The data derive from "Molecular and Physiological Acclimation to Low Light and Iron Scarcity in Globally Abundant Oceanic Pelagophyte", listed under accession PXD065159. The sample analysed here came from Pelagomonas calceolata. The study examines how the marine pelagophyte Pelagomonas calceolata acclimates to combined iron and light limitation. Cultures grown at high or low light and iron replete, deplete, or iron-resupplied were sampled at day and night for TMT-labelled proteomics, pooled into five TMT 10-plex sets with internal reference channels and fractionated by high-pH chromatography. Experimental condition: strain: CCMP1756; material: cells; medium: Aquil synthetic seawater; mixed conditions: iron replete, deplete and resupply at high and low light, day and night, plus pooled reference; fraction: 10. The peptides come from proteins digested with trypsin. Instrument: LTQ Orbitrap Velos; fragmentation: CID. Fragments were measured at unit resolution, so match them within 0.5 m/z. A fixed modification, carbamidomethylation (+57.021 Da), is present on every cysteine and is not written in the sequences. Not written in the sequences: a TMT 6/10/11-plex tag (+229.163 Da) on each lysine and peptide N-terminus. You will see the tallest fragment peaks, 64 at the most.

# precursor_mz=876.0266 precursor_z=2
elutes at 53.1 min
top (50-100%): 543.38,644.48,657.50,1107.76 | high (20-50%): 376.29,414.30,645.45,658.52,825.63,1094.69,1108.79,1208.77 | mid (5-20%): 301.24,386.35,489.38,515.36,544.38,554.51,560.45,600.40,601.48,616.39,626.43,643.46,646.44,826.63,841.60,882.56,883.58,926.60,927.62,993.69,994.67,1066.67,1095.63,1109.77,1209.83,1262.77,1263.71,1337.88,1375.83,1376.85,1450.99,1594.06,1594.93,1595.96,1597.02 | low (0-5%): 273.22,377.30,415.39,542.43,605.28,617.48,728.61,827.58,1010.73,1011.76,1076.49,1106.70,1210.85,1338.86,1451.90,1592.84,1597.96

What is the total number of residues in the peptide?
Length: 13 residues.

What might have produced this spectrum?
1) ALETPQGPAPALK | 99%

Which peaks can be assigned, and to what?
- a1, 273.22
- b1, 301.24
- y1, 376.29
- y1 isotope, 377.30
- a2, 386.35
- b2, 414.30
- b2 isotope, 415.39
- y2, 489.38
- a3, 515.36
- y3-H2O, 542.43
- b3, 543.38
- b3 isotope, 544.38
- y9^2, 554.51
- y3, 560.45
- a4, 616.39
- b4-H2O, 626.43
- b4, 644.48
- b4 isotope, 645.45
- y4, 657.50
- y4 isotope, 658.52
- y5, 728.61
- y6, 825.63
- y6 isotope, 826.63
- y7, 882.56
- y7 isotope, 883.58
- b7, 926.60
- b7 isotope, 927.62
- y8-NH3, 993.69
- y8-NH3 isotope, 994.67
- y8, 1010.73
- a9, 1066.67
- b9, 1094.69
- b9 isotope, 1095.63
- y9, 1107.76
- y9 isotope, 1108.79
- y10, 1208.77
- y10 isotope, 1209.83
- b11, 1262.77
- b11 isotope, 1263.71
- y11, 1337.88
- y11 isotope, 1338.86
- b12, 1375.83
- b12 isotope, 1376.85
- y12, 1450.99
- y12 isotope, 1451.90

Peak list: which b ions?
b1, b2, b3, b4, b7, b9, b11 and b12.

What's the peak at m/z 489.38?
m/z 489.38 is labelled y2, which refers to the last 2 residues (LK), charge 1+.